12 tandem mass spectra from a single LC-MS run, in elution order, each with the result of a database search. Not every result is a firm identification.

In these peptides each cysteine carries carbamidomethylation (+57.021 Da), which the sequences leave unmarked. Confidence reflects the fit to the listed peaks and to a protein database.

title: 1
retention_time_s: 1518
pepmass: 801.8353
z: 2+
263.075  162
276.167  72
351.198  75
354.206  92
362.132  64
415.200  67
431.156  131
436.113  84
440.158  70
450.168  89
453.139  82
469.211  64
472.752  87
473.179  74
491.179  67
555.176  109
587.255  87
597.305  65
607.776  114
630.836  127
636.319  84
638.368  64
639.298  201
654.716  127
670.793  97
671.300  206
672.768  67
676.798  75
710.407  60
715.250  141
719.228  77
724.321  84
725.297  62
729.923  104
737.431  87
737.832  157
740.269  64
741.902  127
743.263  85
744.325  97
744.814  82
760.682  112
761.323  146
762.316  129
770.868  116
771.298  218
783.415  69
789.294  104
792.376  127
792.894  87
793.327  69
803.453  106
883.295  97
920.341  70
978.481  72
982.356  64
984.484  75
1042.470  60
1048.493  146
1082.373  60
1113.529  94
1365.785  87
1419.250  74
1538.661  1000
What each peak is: 263.08 b2 | 362.13 b3-CH4SO | 491.18 b4-CH4SO | 555.18 b4 | 670.79 y11++ | 737.43 y7-CH4SO | 744.33 y12++ | 783.42 y7-H2O | 793.33 precursor-NH3++ | 883.30 b7-H2O | 1048.49 y9
Peptide call: DM[+15.9949]YECSVSHAM[+15.9949]LK 90%
Matched intensity: 15%; Backbone bonds with an ion: 3 of 12; Observed mass: 1601.656 Da; Order taken from the database: Y3-E4, C5-K13

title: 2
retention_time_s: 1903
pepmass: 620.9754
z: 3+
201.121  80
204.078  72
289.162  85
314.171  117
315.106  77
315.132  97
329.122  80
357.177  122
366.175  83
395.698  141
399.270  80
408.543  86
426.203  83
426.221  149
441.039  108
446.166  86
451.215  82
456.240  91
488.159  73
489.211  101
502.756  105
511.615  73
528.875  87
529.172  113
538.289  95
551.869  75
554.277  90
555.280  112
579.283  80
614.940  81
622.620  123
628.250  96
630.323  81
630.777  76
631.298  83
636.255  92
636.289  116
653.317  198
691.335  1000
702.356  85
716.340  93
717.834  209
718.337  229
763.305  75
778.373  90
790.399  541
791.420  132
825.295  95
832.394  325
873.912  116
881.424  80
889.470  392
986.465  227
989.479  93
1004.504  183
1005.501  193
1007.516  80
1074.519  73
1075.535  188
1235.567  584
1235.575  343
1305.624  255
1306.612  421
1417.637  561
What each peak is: 289.16 y2 | 314.17 b3 | 357.18 internal DIQ | 426.22 y3 | 446.17 internal CADV | 502.76 y8++ | 538.29 b5-NH3 | 554.28 y4 | 691.34 y5 | 717.83 y12++ | 718.34 y12++ isotope | 778.37 b14-NH3++ | 790.40 y6 | 881.42 y15++ | 889.47 y7 | 1004.50 y8 | 1005.50 y8 isotope | 1075.54 y9 | 1235.57 y10 | 1306.61 y11 | 1417.64 y12-NH3
Peptide call: VVDIQACADVVHQHNR 99%
Matched intensity: 53%; Backbone bonds with an ion: 13 of 15; Observed mass: 1859.904 Da; Order taken from the database: V2-D3, N15-R16

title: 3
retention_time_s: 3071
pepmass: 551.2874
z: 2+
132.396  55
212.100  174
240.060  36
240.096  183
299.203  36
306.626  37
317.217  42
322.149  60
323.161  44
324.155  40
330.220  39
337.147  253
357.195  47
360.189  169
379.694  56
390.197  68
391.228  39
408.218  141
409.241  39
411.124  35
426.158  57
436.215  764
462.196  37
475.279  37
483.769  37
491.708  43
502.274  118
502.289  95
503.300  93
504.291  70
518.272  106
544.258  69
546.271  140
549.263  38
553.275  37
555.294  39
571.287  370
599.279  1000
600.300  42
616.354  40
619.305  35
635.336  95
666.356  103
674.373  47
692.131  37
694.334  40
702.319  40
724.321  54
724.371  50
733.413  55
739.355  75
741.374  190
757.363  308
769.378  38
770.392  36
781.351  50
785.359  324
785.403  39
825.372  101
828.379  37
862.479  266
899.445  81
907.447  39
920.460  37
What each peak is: 212.10 a2 | 240.10 b2 | 317.22 y3 | 337.15 b3 | 360.19 internal PVY | 436.22 b4 | 503.30 y4 | 546.27 internal PVYW | 571.29 a5 | 599.28 b5 | 666.36 y5 | 757.36 a6 | 785.36 b6 | 862.48 y7
Peptide call: [-17.0265]-QQPVYWLGK 95%
Matched intensity: 60%; Backbone bonds with an ion: 5 of 8; Observed mass: 1100.560 Da; Order taken from the database: Q1-Q2, L7-K9

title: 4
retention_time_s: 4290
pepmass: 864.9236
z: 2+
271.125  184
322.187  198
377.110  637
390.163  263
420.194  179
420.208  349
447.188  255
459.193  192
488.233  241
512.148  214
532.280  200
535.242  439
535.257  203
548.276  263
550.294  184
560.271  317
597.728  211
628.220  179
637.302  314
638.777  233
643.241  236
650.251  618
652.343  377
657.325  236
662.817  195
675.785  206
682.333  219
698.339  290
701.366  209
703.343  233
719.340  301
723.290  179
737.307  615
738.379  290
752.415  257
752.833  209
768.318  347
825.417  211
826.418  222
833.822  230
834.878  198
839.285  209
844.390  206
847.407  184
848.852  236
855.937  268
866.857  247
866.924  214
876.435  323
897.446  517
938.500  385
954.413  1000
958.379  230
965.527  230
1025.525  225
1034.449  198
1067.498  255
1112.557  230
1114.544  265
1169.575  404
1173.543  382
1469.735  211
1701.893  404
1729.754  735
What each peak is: 322.19 y2 | 420.19 y3-NH3 | 447.19 b4 | 532.28 y4-H2O | 548.28 y10-NH3++ | 550.29 y4 | 560.27 b5 | 738.38 y6 | 855.94 precursor-H2O++ | 938.50 y8 | 1025.53 y9 | 1112.56 y10 | 1169.58 y11
Peptide call: M[+15.9949]IGELGSSSISTLDFR 99%
Matched intensity: 18%; Backbone bonds with an ion: 8 of 15; Observed mass: 1727.833 Da; Order taken from the database: M1-E4, S9-I10, S11-T12, L13-D14, F15-R16
Likely interfering peptide: CDTWTINSFADGESK [z=2] - 377.11 b3 | 420.21 y4 | 954.41 y9 | 1067.50 y10

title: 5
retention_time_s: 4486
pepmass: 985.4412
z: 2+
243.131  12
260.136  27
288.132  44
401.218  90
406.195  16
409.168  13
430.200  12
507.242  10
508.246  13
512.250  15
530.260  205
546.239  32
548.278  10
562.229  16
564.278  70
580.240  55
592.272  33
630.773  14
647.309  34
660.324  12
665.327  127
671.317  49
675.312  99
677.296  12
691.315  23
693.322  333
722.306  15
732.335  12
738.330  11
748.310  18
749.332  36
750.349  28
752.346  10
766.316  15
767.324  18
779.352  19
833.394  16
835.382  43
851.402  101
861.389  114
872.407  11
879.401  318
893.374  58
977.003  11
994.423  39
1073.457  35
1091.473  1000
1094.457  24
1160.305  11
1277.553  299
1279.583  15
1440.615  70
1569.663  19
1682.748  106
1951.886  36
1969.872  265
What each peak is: 260.14 a2 | 288.13 b2 | 401.22 b3 | 406.20 internal IEY | 512.25 b4-H2O | 530.26 b4 | 546.24 y9++ | 592.27 internal WIEY | 630.77 y10-NH3++ | 665.33 a5 | 675.31 b5-H2O | 691.32 y5 | 693.32 b5 | 851.40 a6 | 861.39 b6-H2O | 879.40 b6 | 893.37 y7 | 994.42 y8 | 1073.46 y9-H2O | 1091.47 y9 | 1277.55 y10 | 1440.62 y11 | 1569.66 y12 | 1682.75 y13 | 1969.87 precursor
Peptide call: TWIEYWPTSDECNIR 99%
Matched intensity: 84%; Backbone bonds with an ion: 8 of 14; Observed mass: 1968.868 Da; Order taken from the database: T1-W2, S9-D10, E11-R15

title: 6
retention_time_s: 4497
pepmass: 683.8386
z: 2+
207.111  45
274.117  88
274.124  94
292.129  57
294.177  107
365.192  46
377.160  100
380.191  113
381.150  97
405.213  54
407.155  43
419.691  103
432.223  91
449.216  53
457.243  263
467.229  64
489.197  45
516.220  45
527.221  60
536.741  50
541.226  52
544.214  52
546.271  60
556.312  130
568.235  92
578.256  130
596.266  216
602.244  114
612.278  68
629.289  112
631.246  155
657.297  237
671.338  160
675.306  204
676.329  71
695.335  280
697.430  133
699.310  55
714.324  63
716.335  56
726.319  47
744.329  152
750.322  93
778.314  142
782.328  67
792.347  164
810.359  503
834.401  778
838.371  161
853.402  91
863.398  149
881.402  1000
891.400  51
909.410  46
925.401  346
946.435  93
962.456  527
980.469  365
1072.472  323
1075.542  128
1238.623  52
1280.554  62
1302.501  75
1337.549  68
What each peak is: 274.12 b3-H2O | 292.13 b3 | 294.18 y2 | 405.21 b4 | 407.16 internal QYD | 457.24 y3 | 541.23 internal YDVY | 556.31 y4 | 671.34 y5 | 834.40 y6 | 962.46 y7 | 1075.54 y8
Peptide call: GSFLQYDVYFK 99%
Matched intensity: 25%; Backbone bonds with an ion: 7 of 10; Observed mass: 1365.663 Da; Order taken from the database: G1-F3, F10-K11

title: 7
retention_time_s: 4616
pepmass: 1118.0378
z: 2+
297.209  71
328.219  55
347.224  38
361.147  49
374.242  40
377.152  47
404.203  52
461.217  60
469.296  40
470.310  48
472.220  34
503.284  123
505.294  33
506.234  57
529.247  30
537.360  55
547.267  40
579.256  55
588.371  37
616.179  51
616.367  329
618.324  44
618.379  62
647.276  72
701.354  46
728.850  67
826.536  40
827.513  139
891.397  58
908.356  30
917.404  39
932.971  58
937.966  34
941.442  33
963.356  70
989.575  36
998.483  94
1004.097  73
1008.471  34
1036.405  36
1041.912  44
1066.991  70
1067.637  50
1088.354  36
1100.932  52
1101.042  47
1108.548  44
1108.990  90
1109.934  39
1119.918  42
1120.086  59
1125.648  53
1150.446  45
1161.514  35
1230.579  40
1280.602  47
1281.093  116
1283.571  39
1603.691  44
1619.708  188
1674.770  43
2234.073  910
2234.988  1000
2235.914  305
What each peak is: 328.22 a3 | 404.20 y3 | 461.22 y4 | 469.30 b4 | 588.37 a5 | 616.37 b5 | 647.28 y6 | 908.36 y8 | 1036.41 y9 | 1150.45 y11 | 1619.71 y16
Peptide call: IIELFPLGTTGGQTCGEGPCK 90%
Matched intensity: 16%; Backbone bonds with an ion: 8 of 20; Observed mass: 2234.061 Da; Order taken from the database: I1-L4, P6-T10, T14-C15, G16-E17, P19-K21

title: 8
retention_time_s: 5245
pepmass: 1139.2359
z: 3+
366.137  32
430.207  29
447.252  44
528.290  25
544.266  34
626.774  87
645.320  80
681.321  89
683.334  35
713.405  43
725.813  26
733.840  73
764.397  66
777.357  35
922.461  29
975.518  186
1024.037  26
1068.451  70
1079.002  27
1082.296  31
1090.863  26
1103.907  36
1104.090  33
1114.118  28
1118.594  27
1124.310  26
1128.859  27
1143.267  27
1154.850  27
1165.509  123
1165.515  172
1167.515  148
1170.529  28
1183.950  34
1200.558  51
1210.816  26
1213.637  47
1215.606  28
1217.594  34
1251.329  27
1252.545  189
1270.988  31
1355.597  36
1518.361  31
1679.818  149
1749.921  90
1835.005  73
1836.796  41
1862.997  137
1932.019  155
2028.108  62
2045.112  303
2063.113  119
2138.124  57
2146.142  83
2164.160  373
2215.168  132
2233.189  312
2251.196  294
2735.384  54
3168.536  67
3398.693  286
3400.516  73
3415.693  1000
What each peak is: 447.25 y4 | 626.77 y13++ | 681.32 y6 | 733.84 y15++ | 777.36 y16++ | 975.52 b18++ | 1068.45 y11 | 1165.52 y12 | 1252.55 y13 | 1749.92 b16 | 1835.01 a17 | 1863.00 b17 | 1932.02 b18-H2O | 2045.11 b19-H2O | 2063.11 b19 | 2146.14 b20-H2O | 2164.16 b20 | 2233.19 b21-H2O | 2251.20 b21 | 2735.38 b27 | 3168.54 b31 | 3415.69 precursor
Peptide call: LDSLQRPFSVAITSYALSLTSPGGDSASM[+15.9949]AQTK 90%
Matched intensity: 65%; Backbone bonds with an ion: 10 of 32; Observed mass: 3414.686 Da; Order taken from the database: L1-A16, G23-A27, S28-M29, A30-Q31, T32-K33

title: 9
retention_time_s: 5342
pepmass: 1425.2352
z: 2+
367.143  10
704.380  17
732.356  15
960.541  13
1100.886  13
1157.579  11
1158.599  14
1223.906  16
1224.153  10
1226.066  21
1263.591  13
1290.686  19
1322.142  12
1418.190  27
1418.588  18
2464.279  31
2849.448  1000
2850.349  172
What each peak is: 960.54 y8 | 2464.28 y23 | 2849.45 precursor
Peptide call: SGGALGPNTAQGVVTEYTSVTVLETELR 60% or none of these 40%
Observed mass: 2848.456 Da

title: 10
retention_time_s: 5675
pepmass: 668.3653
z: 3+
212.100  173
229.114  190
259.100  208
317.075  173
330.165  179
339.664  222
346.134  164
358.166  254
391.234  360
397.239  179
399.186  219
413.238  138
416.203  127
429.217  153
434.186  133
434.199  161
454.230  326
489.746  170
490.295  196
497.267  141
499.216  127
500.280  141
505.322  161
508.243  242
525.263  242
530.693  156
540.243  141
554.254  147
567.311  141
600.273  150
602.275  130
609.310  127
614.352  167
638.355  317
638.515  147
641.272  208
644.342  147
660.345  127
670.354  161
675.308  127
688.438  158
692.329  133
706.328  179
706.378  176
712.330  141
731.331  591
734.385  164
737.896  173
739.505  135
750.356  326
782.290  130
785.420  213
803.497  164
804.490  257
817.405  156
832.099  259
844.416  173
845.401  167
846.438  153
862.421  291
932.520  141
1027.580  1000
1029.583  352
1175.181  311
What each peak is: 346.13 b3-NH3 | 391.23 y3 | 675.31 b6-NH3 | 688.44 y6 | 692.33 b6 | 731.33 b7-H2O | 844.42 b8-H2O | 845.40 b8-NH3 | 862.42 b8
Peptide call: QFSLDTGILPENIAIFPK 60% or none of these 40%
Observed mass: 2002.074 Da

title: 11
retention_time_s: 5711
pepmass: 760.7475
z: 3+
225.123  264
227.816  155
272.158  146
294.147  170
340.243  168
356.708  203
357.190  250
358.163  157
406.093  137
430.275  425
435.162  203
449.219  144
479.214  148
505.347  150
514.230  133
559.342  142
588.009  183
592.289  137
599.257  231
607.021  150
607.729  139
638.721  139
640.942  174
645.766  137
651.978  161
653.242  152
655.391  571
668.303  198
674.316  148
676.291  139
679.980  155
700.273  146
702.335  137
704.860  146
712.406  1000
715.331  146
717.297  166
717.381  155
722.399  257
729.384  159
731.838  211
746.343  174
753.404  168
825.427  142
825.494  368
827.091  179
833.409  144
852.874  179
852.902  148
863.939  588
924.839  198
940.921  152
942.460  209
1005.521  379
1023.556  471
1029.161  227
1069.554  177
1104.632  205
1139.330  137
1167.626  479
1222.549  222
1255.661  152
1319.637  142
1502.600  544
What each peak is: 272.16 b3 | 356.71 y7++ | 357.19 internal GLW | 358.16 internal DEI | 430.28 y4 | 655.39 y6 | 712.41 y7 | 825.49 y8 | 1069.55 y10 | 1255.66 y12
Peptide call: SAILGLWGNISVDEIGPQALAR 90%
Matched intensity: 24%; Backbone bonds with an ion: 7 of 21; Observed mass: 2279.221 Da; Order taken from the database: S1-I3, L4-I10, S11-V12, D13-E14, P17-Q18, A19-R22

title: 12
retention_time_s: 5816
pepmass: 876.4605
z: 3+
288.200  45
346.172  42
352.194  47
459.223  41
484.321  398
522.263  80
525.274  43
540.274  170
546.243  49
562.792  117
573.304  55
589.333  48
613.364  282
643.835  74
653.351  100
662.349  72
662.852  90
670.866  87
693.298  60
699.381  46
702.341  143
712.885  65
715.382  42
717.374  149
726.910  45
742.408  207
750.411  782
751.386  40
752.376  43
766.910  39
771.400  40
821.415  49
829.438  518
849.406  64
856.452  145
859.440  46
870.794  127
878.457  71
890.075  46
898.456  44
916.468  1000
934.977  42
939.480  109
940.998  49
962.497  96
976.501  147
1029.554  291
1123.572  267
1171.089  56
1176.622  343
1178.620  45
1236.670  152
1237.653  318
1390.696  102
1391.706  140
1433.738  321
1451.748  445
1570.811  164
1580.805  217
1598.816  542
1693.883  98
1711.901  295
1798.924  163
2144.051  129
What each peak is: 288.20 y2 | 352.19 b3 | 484.32 y4 | 522.26 b5-H2O | 540.27 b5 | 613.36 y5 | 643.84 y11-H2O++ | 662.35 b12++ | 662.85 b12++ isotope | 702.34 internal PEFLSQ | 717.37 b13-H2O++ | 742.41 y6 | 750.41 b7 | 829.44 y7 | 856.45 b15++ | 898.46 y8-H2O | 916.47 y8 | 934.98 b17-NH3++ | 939.48 y16++ | 976.50 b9 | 1029.55 y9 | 1123.57 b10 | 1176.62 y10 | 1391.71 y12 | 1433.74 b13-H2O | 1451.75 b13 | 1570.81 a14 | 1580.81 b14-H2O | 1598.82 b14 | 1693.88 b15-H2O | 1711.90 b15 | 1798.92 b16 | 2144.05 b19
Peptide call: THLSTPIPEFLSQFLSSEEPVLR 99%
Matched intensity: 78%; Backbone bonds with an ion: 15 of 22; Observed mass: 2626.360 Da; Order taken from the database: T1-L3, S4-T5, P6-I7, P8-E9, P20-V21, L22-R23

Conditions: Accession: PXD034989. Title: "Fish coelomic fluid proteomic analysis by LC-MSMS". Protein cleavage by trypsin. Spectra from timsTOF Pro.